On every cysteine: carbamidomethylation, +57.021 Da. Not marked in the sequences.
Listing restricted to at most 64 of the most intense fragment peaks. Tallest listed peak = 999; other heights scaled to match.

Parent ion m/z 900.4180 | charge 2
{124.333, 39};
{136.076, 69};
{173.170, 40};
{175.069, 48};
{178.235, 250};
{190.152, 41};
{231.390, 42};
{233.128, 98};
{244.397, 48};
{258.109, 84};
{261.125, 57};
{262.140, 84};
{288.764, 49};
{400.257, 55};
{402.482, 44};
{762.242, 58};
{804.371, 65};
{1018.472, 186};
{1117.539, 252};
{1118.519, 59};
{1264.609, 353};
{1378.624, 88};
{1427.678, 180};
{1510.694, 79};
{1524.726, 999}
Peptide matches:
#1 SSTPYFVNVLMGGYDK plus a sodium ion in place of a proton (+21.982 Da), site not determined (0.40)
Neutral mass: 1798.821 Da
Peak assignments:
y9 1018.472
y10 +V 1117.539
y11 +F 1264.609
y12 +Y 1427.678
y13 +P 1524.726
b3-H2O 258.109
int(PY-CO) 233.128
int(PY) 261.125
Imm-Y 136.076

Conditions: Species in the dataset: Spodoptera frugiperda and Trichoplusia ni. Sample details: strain: High Five; material: cells; extract: tryptic peptides, high pH reversed-phase prefractionated; method: MaxQuant Andromeda peak list, HCD FTMS. The digestion used trypsin. The peak lists were processed by MaxQuant, which moves fragments of known charge to their 1+ m/z.